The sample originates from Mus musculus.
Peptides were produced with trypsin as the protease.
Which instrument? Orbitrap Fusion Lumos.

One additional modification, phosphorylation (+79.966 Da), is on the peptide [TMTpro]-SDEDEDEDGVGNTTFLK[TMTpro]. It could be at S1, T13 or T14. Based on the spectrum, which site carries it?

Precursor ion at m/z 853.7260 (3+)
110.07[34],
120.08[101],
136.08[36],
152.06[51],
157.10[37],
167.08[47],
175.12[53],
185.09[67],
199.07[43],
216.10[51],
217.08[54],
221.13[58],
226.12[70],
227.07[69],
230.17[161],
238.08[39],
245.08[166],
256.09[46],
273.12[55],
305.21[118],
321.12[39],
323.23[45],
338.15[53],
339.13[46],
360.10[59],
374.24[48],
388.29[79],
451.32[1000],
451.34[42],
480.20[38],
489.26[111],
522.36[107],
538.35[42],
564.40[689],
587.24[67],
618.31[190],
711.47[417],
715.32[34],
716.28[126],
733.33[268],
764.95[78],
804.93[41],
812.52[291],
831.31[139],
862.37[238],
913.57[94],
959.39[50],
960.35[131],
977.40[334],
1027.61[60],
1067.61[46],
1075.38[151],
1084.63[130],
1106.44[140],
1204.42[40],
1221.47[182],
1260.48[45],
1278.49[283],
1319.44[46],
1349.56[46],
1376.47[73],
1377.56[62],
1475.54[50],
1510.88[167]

Localized to S1: [TMTpro]-S[Phospho]DEDEDEDGVGNTTFLK[TMTpro]. ion(s): b4 at 831.31, b5 at 960.35 and b6 at 1075.38 | fits: S1 | does not fit: T13. It is S1, and not T14, that fits y4 at 812.52, b4 at 831.31 and b6 at 1075.38.

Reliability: firm, 99%
Assignments: 451.32 -> y1 | 564.40 -> y2 | 711.47 -> y3 | 812.52 -> y4 | 913.57 -> y5 | 1027.61 -> y6 | 1084.63 -> y7 | 587.24 -> b2 | 716.28 -> b3 | 831.31 -> b4 | 960.35 -> b5 | 1075.38 -> b6 | 1204.42 -> b7 | 1319.44 -> b8 | 1376.47 -> b9 | 1475.54 -> b10 | 1067.61 -> y7-NH3 | 489.26 -> b2-H3PO4 | 618.31 -> b3-H3PO4 | 733.33 -> b4-H3PO4 | 862.37 -> b5-H3PO4 | 977.40 -> b6-H3PO4 | 1106.44 -> b7-H3PO4 | 1221.47 -> b8-H3PO4 | 1278.49 -> b9-H3PO4 | 1377.56 -> b10-H3PO4 | 157.10 -> internal-GV | 216.10 -> internal-NT | 217.08 -> internal-DE-CO | 227.07 -> internal-DE-H2O | 245.08 -> internal-DE | 273.12 -> internal-GNT | 360.10 -> internal-DED | 120.08 -> immonium F | 305.21 -> cleaved tag